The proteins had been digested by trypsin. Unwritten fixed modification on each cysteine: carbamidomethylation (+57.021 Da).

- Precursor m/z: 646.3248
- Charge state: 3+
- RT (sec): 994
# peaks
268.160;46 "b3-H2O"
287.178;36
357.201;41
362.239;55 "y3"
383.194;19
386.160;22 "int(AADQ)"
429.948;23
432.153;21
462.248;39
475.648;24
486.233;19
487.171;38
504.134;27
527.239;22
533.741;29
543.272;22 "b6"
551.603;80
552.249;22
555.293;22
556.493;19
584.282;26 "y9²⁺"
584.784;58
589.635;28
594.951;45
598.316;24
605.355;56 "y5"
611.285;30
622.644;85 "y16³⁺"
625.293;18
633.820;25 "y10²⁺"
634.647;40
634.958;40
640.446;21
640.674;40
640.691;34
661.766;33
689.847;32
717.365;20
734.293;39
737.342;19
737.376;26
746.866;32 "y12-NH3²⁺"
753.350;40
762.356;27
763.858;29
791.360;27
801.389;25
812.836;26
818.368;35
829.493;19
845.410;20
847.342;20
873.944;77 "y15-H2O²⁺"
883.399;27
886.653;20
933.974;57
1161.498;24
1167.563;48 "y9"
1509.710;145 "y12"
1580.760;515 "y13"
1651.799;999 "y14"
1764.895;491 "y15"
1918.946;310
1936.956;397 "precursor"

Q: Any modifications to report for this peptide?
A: No, none.

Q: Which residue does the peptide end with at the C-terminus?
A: Lysine (K).

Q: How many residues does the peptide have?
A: It has 17 residues.

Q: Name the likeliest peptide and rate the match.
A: {"ATLAADQVHFYDKDSKK": 0.99}